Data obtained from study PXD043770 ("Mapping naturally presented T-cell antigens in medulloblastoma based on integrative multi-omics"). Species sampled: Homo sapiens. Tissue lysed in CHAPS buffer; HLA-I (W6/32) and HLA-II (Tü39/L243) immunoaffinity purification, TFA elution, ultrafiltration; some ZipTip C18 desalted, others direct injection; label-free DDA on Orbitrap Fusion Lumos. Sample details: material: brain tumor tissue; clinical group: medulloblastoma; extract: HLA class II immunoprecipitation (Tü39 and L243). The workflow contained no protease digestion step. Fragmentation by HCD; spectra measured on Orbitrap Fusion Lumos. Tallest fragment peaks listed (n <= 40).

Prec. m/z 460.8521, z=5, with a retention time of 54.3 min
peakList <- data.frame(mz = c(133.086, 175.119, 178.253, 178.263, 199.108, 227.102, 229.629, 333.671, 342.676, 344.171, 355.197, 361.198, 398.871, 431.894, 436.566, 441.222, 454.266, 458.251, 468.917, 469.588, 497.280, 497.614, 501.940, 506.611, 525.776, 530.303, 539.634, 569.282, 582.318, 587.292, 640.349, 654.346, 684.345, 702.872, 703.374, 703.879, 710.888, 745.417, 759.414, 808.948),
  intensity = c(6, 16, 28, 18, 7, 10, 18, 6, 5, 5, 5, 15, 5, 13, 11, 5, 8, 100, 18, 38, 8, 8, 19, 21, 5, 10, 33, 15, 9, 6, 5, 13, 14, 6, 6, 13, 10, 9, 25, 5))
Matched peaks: y(1) +R = 175.119 | y(2) +W = 361.198 | y(3) +P = 458.251 | y(3)^2+ = 229.629 | y(4) +E = 587.292 | y(5) +P = 684.345 | y(5)^2+ = 342.676 | b(4) = 454.266 | b(9)^2+ = 525.776 | b(10)^2+ +S = 569.282 | b(11)^3+ +R = 431.894 | b(12)^2+ +L = 703.879 | b(12)^3+ = 469.588 | b(13)^3+ +P = 501.940 | b(14)^2+ +L = 808.948 | b(14)^3+ = 539.634 | y(2)-NH3 = 344.171 | y(3)-NH3 = 441.222 | y(5)-H2O^2+ = 333.671 | int EP-CO = 199.108 | int EP = 227.102 | int PKE = 355.197
Candidate: VPKEPHSFQSRLPLPEPWR
Chance of being right: 0.99
Modified residues: none; Calculated monoisotopic mass: 2299.2226 Da; Mass error: +0.7 ppm; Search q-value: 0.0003; Protein's organism: Homo sapiens; Stretches of unproven order: V1-E4, P5-Q9